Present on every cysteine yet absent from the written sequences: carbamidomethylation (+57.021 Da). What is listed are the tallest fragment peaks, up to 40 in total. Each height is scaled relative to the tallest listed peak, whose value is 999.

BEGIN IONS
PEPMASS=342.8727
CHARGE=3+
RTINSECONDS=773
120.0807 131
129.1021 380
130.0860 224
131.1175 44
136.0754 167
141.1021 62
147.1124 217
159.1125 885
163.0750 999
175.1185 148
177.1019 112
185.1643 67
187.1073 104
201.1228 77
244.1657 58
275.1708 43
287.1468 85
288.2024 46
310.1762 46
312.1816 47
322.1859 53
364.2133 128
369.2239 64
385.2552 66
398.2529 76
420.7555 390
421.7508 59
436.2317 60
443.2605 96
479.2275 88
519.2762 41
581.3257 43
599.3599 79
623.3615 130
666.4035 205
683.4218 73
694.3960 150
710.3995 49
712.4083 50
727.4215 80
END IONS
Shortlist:
  SVLQRPAGAK | confident
Modified residues: none
Formula: C44H79N15O13
Monoisotopic mass: 1025.5982 Da
Precursor mass error: -1.9 ppm
Cleavages seen: 6 of 9
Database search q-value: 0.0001
Precursor neutral mass: 1025.596 Da
Ions assigned:
147.1124,y1+
275.1708,y3+
443.2605,y5+
599.3599,y6+
727.4215,y7+
364.2133,y7++
420.7555,y8++
187.1073,b2+
129.1021,y1-H2O+
130.0860,y1-NH3+
201.1228,y2-NH3+
710.3995,y7-NH3+
159.1125,a2+
398.2529,int(LQR)

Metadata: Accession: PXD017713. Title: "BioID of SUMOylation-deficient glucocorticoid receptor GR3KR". organism=Homo sapiens. Sample conditions: strain: Flp-In 293 T-REx; material: cells; genotype: BirA*-GR3KR SUMOylation-deficient glucocorticoid receptor (K277,293,703R), tetracycline-inducible; treatment: dexamethasone; time: 6 h; extract: Strep-Tactin biotin pull-down. Digest: trypsin. These are HCD spectra acquired on LTQ Orbitrap Elite.